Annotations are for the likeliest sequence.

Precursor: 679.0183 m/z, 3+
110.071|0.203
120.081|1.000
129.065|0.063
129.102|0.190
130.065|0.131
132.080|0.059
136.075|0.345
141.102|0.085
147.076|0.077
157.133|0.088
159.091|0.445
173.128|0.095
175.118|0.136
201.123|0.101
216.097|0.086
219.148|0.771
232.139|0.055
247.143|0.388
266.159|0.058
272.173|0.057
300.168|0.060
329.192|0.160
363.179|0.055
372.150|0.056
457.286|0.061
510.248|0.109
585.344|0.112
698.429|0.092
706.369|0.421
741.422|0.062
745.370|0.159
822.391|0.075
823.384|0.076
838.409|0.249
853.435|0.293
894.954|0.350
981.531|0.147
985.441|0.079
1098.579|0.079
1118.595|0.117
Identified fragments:
110.07 immonium H
120.08 immonium F
159.09 immonium W
175.12 y1
219.15 a2
232.14 y2
247.14 b2
266.16 HK internal
272.17 LW-CO internal
300.17 LW internal
363.18 y3
372.15 DQQ internal
510.25 y4
706.37 y6
745.37 y12^2
838.41 y13^2
853.44 y7
894.95 y14^2
981.53 y8
1118.60 y9
Best candidate: FVLWDQQHKFPVFMGR
Reliability: confident
Runners-up: -
Mods: none
Calculated monoisotopic mass: 2034.0298 Da
Error: +1.6 ppm
Explained intensity: 71%
Observed mass: 2034.033 Da
Order taken from the database: F1-V2, D5-Q7, P11-V12

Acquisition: Source species: Homo sapiens. Sample details: material: urine; clinical group: healthy; extract: protein fraction (ultrafiltration retentate, digested); fraction: fraction 7-9; method: LC-MS/MS, Q Exactive. MS2 fragmentation method: HCD.